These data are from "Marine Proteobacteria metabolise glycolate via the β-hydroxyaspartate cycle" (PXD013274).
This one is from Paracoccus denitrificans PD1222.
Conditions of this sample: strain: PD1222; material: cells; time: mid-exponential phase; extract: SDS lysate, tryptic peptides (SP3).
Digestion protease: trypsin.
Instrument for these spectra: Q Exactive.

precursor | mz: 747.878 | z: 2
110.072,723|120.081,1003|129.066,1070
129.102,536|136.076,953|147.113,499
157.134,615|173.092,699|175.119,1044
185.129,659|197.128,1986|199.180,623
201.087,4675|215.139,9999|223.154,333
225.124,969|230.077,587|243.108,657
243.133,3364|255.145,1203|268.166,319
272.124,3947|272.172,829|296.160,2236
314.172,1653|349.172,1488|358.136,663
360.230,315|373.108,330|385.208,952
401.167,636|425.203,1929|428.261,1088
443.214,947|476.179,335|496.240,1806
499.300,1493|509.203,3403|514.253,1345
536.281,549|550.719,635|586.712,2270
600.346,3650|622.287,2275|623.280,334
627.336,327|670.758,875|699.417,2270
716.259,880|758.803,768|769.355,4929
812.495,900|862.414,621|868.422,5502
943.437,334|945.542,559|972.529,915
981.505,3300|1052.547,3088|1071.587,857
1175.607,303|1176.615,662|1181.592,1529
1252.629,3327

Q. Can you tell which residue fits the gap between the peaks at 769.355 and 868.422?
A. The interval measures 99.067 and matches valine (V), residue mass 99.068.

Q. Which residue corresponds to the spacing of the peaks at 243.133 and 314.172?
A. The match is alanine (A): gap 71.039, residue mass 71.037.

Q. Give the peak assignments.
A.
ion	m/z
imm(F)	120.08
y1-H2O	129.10
y1	147.11
int(IA-CO)	157.13
int(AE-CO)	173.09
int(IA)	185.13
int(AE)	201.09
a2	215.14
b2-H2O	225.12
b2	243.13
int(AEA)	272.12
b3-H2O	296.16
b3	314.17
y3	349.17
int(IVF)	360.23
int(IAEA)	385.21
b4-H2O	425.20
b4	443.21
int(LC[Carbamidomethyl]SD)	476.18
b5-H2O	496.24
y4	509.20
b5	514.25
y5	622.29
b6	627.34
y6	769.36
y7	868.42
y8	981.51
y9	1052.55
y10	1181.59
y11	1252.63

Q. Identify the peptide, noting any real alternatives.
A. EIAEAIVFLC[Carbamidomethyl]SDK (high, 99%)

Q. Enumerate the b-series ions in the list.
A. b2, b3, b4, b5 and b6.

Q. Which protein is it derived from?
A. Short-chain dehydrogenase/reductase SDR (Pden_4822, A1BBI9), residues 209 to 221.

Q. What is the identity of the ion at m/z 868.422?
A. m/z: 868.422 | Ion: y7 | Description: the last 7 residues (VFLCSDK), charge 1+

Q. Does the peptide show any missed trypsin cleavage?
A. No, none.